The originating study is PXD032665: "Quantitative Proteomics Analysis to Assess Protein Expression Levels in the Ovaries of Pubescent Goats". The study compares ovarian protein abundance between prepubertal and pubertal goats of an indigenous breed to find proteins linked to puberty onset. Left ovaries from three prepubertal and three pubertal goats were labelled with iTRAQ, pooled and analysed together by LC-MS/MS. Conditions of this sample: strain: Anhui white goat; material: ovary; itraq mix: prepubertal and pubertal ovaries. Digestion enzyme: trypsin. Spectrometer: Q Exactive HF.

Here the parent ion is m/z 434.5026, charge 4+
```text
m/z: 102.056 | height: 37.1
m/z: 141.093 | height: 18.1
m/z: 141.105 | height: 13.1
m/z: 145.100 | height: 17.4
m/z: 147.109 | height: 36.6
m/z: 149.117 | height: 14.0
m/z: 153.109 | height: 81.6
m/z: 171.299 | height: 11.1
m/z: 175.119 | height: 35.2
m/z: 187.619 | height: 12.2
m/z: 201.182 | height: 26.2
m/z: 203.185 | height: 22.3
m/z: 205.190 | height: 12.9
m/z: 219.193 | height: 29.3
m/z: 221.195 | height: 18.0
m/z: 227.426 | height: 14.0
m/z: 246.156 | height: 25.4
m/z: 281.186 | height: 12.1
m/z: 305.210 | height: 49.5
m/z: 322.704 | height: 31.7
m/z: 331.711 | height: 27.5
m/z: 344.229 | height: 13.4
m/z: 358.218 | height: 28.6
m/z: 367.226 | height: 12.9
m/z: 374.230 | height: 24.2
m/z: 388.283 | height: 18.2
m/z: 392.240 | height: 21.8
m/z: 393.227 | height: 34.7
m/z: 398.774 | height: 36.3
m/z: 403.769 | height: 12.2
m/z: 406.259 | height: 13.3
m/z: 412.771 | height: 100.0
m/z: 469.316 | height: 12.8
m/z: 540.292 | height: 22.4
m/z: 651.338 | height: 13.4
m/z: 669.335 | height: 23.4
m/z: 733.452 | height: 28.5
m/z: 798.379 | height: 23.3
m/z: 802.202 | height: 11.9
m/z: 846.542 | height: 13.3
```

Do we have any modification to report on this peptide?
Yes, the following: an iTRAQ 8-plex tag on the N-terminus and an iTRAQ 8-plex tag on K2.

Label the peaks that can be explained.
y1 +R at 175.119; y2 +A at 246.156; y3 +F at 393.227; y4 +F at 540.292; y5 +E at 669.335; y6 +E at 798.379; b1 +[iTRAQ8plex]-S at 392.240; b2^2 +K[iTRAQ8plex] at 412.771; b3^2 +L at 469.316; y5-H2O at 651.338; b2-H2O^2 at 403.769; imm(E) at 102.056; tag ion at 305.210

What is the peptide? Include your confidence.
[iTRAQ8plex]-SK[iTRAQ8plex]LEEFFAR
Estimated probability: 99%